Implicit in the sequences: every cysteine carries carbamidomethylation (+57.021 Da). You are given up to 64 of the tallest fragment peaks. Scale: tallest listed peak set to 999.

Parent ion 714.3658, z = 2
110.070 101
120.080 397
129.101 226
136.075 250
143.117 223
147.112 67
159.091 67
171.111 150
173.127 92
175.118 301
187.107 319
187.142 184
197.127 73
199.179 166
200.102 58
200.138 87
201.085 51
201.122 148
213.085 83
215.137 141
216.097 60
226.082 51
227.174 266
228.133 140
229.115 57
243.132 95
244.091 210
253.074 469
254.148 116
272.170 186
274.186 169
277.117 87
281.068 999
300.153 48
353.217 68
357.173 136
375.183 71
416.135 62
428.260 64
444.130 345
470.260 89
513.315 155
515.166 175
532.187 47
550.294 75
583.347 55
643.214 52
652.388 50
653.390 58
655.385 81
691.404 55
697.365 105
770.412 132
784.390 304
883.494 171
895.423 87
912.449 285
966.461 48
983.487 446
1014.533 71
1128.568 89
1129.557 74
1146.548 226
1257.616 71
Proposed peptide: AVENMLDNLGVPR [99%]
Mods: none | Intensity explained: 16% | Cleavages seen: 9 of 12 | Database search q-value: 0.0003 | Neutral mass: 1426.717 Da | Residues whose order the peaks leave open: A1-V2, N8-L9, G10-V11
Peak labels: {"175.118": "y1", "143.117": "a2", "272.170": "y2", "883.494": "y8", "171.111": "b2", "770.412": "y7", "1128.568": "y10", "655.385": "y6", "1257.616": "y11", "1014.533": "y9", "428.260": "y4", "300.153": "b3"}

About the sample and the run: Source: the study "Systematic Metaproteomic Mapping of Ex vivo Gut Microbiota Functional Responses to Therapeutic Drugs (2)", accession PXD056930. Sample details: organism: human gut metagenome; material: feces (ex vivo cultured gut microbiota). Proteolysis: trypsin. Data were collected with HCD fragmentation on Orbitrap Exploris 480.